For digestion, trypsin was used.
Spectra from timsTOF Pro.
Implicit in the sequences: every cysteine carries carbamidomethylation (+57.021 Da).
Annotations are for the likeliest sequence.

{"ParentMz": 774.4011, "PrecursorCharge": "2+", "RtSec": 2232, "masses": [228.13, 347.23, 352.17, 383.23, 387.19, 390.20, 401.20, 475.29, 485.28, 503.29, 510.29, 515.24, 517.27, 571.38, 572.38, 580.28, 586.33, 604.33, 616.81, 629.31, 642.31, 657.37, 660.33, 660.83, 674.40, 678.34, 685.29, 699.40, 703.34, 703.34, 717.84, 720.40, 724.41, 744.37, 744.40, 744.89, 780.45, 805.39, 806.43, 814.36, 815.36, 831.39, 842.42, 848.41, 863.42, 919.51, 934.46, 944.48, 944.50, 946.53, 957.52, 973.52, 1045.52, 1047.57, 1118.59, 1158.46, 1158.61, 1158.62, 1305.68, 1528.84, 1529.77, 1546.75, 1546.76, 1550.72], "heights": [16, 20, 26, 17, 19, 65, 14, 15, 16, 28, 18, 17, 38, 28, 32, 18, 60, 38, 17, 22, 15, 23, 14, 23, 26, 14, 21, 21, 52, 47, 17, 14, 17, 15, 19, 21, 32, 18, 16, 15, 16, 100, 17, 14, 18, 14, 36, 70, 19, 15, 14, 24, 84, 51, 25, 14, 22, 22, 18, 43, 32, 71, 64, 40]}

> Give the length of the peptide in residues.
A total of 15 residues.

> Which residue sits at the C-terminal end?
K, that is, lysine.

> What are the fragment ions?
- y6, 517.27
- y8, 703.34
- y8²⁺, 352.17
- y9, 831.39
- y10, 944.48
- y11, 1045.52
- y12, 1158.61
- y13, 1305.68
- b3, 390.20
- b4, 503.29
- b5, 604.33
- y9-NH3, 814.36
- b4-H2O, 485.28
- b5-H2O, 586.33
- b6-H2O, 699.40
- y9-NH3 M+1, 815.36

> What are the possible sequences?
EIFLTLQGEGGQAGK, probability 90%

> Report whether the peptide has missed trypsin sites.
No missed sites.

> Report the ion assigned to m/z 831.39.
The signal at m/z 831.39 corresponds to y9, namely the last 9 residues (QGEGGQAGK), charge 1+.

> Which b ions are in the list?
b3, b4 and b5.